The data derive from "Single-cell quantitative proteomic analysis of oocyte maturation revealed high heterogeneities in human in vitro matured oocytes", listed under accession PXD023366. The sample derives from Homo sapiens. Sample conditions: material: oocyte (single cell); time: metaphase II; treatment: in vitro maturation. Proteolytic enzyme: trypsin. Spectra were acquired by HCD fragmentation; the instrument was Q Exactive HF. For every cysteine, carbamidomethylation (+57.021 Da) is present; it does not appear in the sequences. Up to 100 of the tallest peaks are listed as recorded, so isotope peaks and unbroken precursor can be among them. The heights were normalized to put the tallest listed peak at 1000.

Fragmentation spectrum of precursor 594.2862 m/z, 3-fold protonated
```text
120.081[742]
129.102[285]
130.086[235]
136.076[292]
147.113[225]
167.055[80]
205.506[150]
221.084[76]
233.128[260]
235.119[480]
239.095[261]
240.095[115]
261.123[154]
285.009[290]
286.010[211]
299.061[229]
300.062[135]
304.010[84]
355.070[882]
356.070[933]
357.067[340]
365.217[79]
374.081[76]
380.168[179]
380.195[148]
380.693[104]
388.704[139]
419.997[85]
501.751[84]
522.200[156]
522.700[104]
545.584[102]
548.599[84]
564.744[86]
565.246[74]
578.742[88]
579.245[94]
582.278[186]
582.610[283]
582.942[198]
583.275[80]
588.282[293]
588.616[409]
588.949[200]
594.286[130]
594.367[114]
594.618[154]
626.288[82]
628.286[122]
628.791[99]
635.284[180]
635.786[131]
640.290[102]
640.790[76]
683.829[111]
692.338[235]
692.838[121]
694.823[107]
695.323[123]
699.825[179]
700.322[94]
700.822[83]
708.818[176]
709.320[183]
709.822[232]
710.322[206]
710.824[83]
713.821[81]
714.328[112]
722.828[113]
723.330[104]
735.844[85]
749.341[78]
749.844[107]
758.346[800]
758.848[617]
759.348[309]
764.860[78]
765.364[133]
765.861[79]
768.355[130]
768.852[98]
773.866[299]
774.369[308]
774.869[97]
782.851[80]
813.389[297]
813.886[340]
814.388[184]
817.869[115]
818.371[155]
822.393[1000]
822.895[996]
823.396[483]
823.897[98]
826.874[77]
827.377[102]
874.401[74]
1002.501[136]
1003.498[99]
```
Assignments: 147.11 (y1) | 365.22 (y3) | 1002.50 (y8) | 501.75 (y8 2+) | 692.34 (y11 2+) | 773.87 (y12 2+) | 822.39 (y13 2+) | 548.60 (y13 3+) | 235.12 (b2) | 522.20 (b8 2+) | 578.74 (b9 2+) | 635.28 (b10 2+) | 708.82 (b11 2+) | 817.87 (b13 2+) | 129.10 (y1-H2O) | 130.09 (y1-NH3) | 683.83 (y11-NH3 2+) | 764.86 (y12-H2O 2+) | 813.39 (y13-H2O 2+) | 813.89 (y13-NH3 2+) | 380.17 (b3-H2O) | 588.28 (p-H2O 3+) | 594.29 (p 3+) | 233.13 (int(PY-CO)) | 261.12 (int(PY)) | 120.08 (immonium F) | 136.08 (immonium Y) | 522.70 (b8 2+ isotope) | 579.25 (b9 2+ isotope) | 588.62 (p-H2O 3+ isotope) | 588.95 (p-H2O 3+ 2nd isotope) | 594.62 (p 3+ isotope) | 635.79 (b10 2+ isotope) | 692.84 (y11 2+ isotope) | 709.32 (b11 2+ isotope) | 709.82 (b11 2+ 2nd isotope) | 710.32 (b11 2+ 3rd isotope) | 765.36 (y12-H2O 2+ isotope) | 765.86 (y12-H2O 2+ 2nd isotope) | 774.37 (y12 2+ isotope) | 774.87 (y12 2+ 2nd isotope) | 814.39 (y13-NH3 2+ isotope) | 818.37 (b13 2+ isotope) | 822.90 (y13 2+ isotope) | 823.40 (y13 2+ 2nd isotope) | 823.90 (y13 2+ 3rd isotope) | 1003.50 (y8 isotope)
Proposed sequence: HPYFYAPELLFFAK with a calcium ion in place of two protons (+37.947 Da) (unlocalised), probability 90%
Organism: Homo sapiens